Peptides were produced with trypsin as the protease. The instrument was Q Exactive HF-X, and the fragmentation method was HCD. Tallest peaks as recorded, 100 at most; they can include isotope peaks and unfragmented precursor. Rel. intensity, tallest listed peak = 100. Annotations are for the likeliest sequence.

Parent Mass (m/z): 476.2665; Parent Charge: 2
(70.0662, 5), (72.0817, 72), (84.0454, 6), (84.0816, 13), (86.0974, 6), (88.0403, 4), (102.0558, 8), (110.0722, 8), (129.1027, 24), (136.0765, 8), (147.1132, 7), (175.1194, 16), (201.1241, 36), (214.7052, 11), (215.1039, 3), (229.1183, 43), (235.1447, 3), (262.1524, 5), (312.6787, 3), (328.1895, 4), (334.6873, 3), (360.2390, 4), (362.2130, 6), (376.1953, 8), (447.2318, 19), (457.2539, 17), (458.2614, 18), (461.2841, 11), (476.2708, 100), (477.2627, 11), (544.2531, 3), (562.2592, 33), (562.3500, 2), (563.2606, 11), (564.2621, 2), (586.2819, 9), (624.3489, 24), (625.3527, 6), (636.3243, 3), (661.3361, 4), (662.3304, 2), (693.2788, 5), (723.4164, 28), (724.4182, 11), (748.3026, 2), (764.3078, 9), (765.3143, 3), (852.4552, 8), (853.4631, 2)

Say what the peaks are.
y1 +R = 175.1194, y3 +GK = 360.2390, y4 +T = 461.2841, y5 +Y = 624.3489, y5^2 = 312.6787, y6 +V = 723.4164, y6^2 = 362.2130, y7 +E = 852.4552, b2 +VE = 229.1183, b3 +V = 328.1895, a2 = 201.1241, p^2 = 476.2708, immonium V = 72.0817, immonium E-18 = 84.0454, immonium K-17 = 84.0816, immonium E = 102.0558, immonium Y = 136.0765, y5 M+1 = 625.3527, y6 M+1 = 724.4182, y7 M+1 = 853.4631

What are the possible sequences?
1. VEVYTGKR, 99%

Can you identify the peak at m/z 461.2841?
m/z 461.2841 is labelled y4, which refers to the last 4 residues (TGKR), charge 1+.

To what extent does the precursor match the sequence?
The m/z should be 476.2665 in theory, so the error is -0.1 ppm.